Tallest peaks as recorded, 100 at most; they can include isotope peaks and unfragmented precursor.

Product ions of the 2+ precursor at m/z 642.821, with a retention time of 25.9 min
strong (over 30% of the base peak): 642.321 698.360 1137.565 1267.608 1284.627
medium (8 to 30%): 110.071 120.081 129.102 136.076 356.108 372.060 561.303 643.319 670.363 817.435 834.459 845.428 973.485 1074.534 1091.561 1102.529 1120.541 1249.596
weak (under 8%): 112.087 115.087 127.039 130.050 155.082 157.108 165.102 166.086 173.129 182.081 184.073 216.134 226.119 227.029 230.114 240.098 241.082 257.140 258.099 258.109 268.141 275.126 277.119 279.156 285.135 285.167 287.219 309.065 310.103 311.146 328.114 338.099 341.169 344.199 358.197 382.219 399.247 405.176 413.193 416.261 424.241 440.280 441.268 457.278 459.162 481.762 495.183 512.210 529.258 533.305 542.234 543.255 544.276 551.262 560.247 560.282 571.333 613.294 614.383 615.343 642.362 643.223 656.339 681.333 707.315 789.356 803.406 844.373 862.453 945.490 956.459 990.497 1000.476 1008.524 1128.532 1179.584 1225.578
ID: RQRHHFQEF (confidence 99%)
Formula: C57H81N21O14 | Backbone bonds with an ion: 7 of 8 | From protein: DnaJ homolog subfamily B member 9 (DNAJB9, Q9UBS3) | Residues: 151-159 | Residues the ladder does not order: Q7-E8
Annotation:
- 110.071: imm(H)
- 112.087: imm(R-NH3)
- 120.081: imm(F)
- 166.086: y1
- 268.141: b2-NH3
- 277.119: y2-H2O
- 285.167: b2
- 358.197: b5++
- 405.176: y3-H2O
- 413.193: internal-HFQ
- 424.241: b3-NH3
- 441.268: b3
- 542.234: internal-HFQE
- 560.282: b8++
- 561.303: b4-NH3
- 698.360: b5-NH3
- 707.315: y5
- 834.459: a6
- 844.373: y6
- 845.428: b6-NH3
- 862.453: b6
- 973.485: b7-NH3
- 1000.476: y7
- 1102.529: b8-NH3
- 1128.532: y8
- 1284.627: precursor

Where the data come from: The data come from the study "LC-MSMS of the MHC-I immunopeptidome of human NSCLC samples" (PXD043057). The sample analysed here came from Homo sapiens. Conditions of this sample: material: lung tumor tissue; clinical group: non-small cell lung carcinoma; extract: MHC class I immunoprecipitation (W6/32), eluted peptides. Enzyme: none (no digestion step). Source instrument: orbitrap.